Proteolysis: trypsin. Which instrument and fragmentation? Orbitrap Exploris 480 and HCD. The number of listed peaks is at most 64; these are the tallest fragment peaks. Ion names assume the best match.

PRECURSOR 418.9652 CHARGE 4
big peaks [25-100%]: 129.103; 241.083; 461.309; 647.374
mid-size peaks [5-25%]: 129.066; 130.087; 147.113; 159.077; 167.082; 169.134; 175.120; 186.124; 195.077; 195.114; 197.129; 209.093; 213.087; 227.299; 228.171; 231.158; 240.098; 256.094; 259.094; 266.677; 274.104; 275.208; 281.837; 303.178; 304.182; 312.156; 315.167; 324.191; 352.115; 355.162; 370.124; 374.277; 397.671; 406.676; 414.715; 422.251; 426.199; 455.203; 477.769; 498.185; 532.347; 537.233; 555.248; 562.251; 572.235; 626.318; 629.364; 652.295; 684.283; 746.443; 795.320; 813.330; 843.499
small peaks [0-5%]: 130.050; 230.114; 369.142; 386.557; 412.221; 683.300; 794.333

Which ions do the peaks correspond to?
147.113 = y1 +K | 275.208 = y2 +K | 374.277 = y3 +V | 461.309 = y4 +S | 231.158 = y4(2+) | 532.347 = y5 +A | 266.677 = y5(2+) | 647.374 = y6 +D | 324.191 = y6(2+) | 746.443 = y7 +V | 843.499 = y8 +P | 422.251 = y8(2+) | 281.837 = y8(3+) | 386.557 = y11(3+) +GKE | 129.103 = y1-H2O | 130.087 = y1-NH3 | 629.364 = y6-H2O | 477.769 = y9-H2O(2+) | 240.098 = b2-H2O | 241.083 = b2-NH3 | 369.142 = b3-H2O | 370.124 = b3-NH3 | 498.185 = b4-H2O | 683.300 = b6-H2O | 684.283 = b6-NH3 | 813.330 = b7-NH3 | 406.676 = b7-H2O(2+) | 455.203 = b8-H2O(2+) | 562.251 = b10-H2O(2+) | 230.114 = a2 | 159.077 = int AS | 169.134 = int PV-CO | 186.124 = int GK | 197.129 = int PV | 228.171 = int VK | 256.094 = int DAS-H2O | 259.094 = int EE | 274.104 = int DAS | 312.156 = int PVD | 315.167 = int EGK | 412.221 = int GKEP

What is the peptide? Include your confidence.
QEEEGKEPVDASVKK, confident

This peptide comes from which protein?
Nucleolar protein 56 (At1g56110, A0A178WNA8), residues 433 to 447.

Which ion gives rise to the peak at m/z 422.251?
m/z 422.251 corresponds to y8(2+), i.e. the last 8 residues (PVDASVKK), charge 2+.